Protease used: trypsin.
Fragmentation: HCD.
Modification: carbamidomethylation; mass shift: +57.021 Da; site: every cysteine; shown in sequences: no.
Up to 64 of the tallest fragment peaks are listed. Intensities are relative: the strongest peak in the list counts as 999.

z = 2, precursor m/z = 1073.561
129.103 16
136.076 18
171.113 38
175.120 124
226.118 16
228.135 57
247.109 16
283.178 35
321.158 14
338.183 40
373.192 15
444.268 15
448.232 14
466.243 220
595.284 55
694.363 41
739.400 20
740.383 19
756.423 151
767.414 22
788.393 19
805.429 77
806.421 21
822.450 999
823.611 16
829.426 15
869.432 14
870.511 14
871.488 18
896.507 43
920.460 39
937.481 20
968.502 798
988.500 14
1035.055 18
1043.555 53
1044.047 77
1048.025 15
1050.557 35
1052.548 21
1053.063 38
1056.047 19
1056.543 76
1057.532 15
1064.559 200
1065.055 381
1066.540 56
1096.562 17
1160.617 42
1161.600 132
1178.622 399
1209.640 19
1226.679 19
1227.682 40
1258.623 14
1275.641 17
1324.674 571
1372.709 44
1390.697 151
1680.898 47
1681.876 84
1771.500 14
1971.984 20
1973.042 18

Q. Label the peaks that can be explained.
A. 175.120 [y(1) +R], 338.183 [y(2) +Y], 466.243 [y(3) +Q], 595.284 [y(4) +E], 694.363 [y(5) +V], 822.450 [y(6) +K], 937.481 [y(7) +D], 1050.557 [y(8) +L], 1178.622 [y(9) +Q], 1390.697 [y(11) +PD], 988.500 [y(16)²⁺], 171.113 [b(2) +VA], 228.135 [b(3) +G], 756.423 [b(7)], 968.502 [b(9) +PD], 1096.562 [b(10) +Q], 1209.640 [b(11) +L], 1324.674 [b(12) +D], 1680.898 [b(15) +KVE], 1971.984 [b(17) +QY], 321.158 [y(2)-NH3], 448.232 [y(3)-H2O], 805.429 [y(6)-NH3], 920.460 [y(7)-NH3], 1160.617 [y(9)-H2O], 1161.600 [y(9)-NH3], 1275.641 [y(10)-H2O], 1372.709 [y(11)-H2O], 829.426 [y(13)-NH3²⁺], 739.400 [b(7)-NH3], 767.414 [b(14)-H2O²⁺], 1064.559 [precursor-H2O²⁺], 1065.055 [precursor-NH3²⁺], 373.192 [internal-MLQ], 136.076 [Y immonium]

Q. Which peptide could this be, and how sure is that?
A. VAGMLQRPDQLDKVEQYR
Assignment confidence: 0.99